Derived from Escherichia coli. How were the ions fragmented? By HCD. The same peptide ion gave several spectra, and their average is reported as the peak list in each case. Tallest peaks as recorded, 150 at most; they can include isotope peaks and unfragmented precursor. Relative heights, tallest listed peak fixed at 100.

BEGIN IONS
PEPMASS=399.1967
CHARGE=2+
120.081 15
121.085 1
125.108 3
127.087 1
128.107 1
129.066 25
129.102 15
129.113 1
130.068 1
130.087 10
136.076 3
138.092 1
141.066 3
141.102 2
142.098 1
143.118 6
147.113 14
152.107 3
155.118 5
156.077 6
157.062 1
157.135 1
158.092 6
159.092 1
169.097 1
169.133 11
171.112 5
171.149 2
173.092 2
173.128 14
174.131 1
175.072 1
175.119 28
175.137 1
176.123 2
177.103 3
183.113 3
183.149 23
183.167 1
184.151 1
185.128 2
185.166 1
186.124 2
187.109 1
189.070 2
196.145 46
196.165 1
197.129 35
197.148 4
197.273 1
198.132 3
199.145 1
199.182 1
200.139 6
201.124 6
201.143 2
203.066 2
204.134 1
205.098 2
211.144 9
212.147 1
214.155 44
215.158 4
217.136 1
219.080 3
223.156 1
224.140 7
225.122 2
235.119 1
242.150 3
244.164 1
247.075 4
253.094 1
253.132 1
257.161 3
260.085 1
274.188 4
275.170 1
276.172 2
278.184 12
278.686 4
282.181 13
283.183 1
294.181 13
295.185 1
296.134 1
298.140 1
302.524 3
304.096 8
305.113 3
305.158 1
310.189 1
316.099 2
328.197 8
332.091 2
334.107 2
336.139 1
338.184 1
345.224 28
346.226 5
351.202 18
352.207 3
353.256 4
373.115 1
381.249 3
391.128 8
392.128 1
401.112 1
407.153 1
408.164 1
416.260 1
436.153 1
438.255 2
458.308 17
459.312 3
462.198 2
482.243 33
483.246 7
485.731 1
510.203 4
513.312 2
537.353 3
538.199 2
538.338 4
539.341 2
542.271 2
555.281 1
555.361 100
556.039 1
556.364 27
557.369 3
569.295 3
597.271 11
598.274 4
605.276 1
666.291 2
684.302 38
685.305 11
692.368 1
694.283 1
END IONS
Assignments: immonium F = 120.081; immonium F M+1 = 121.085; y1-H2O+ = 129.102; y1-NH3+ = 130.087; y1+ = 147.113; a2+ = 173.128; a2+ M+1 = 174.131; b2-H2O+ = 183.113; b2+ = 201.124; y2-H2O+ = 276.172; y2+ = 294.181; y2+ M+1 = 295.185; b3-H2O+ = 298.140; int. DMG = 304.096; int. SDM-H2O = 316.099; int. SDM = 334.107; int. MGF = 336.139; y3+ = 351.202; y3+ M+1 = 352.207; int. SDMG = 391.128; int. SDMG M+1 = 392.128; y4+ = 482.243; y4+ M+1 = 483.246; y5+ = 597.271; y5+ M+1 = 598.274; y6-H2O+ = 666.291; y6+ = 684.302; y6+ M+1 = 685.305
Best hit: LSDMGFK
Match confidence: very strong
Modifications: none | Monoisotopic mass: 796.3789 Da | Matched intensity: 28%